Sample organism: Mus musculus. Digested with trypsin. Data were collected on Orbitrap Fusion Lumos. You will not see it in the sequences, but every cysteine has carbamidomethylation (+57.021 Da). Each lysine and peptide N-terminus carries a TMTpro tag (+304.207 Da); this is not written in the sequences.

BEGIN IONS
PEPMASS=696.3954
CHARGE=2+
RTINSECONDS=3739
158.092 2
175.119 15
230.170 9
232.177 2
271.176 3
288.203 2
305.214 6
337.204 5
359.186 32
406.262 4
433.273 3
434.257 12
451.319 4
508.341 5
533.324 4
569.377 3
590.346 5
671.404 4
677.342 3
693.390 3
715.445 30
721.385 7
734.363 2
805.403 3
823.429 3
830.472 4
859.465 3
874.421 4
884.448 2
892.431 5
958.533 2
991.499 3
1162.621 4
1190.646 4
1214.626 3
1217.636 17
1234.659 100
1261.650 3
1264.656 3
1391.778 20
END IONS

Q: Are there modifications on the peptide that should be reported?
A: No modifications to list.

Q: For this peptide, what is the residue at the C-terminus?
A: Lysine [K].

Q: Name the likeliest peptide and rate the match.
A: EVGMYGK - secure

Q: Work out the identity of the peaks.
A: 451.319 y1, 508.341 y2, 671.404 y3, 859.465 y5, 958.533 y6, 434.257 b1, 533.324 b2, 590.346 b3, 721.385 b4, 884.448 b5, 406.262 a1, 693.390 a4, 1391.778 prec, 305.214 cleaved tag

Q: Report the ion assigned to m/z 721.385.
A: The signal at m/z 721.385 is annotated b4: the first 4 residues (EVGM), charge 1+.

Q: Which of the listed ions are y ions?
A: y1, y2, y3, y5 and y6.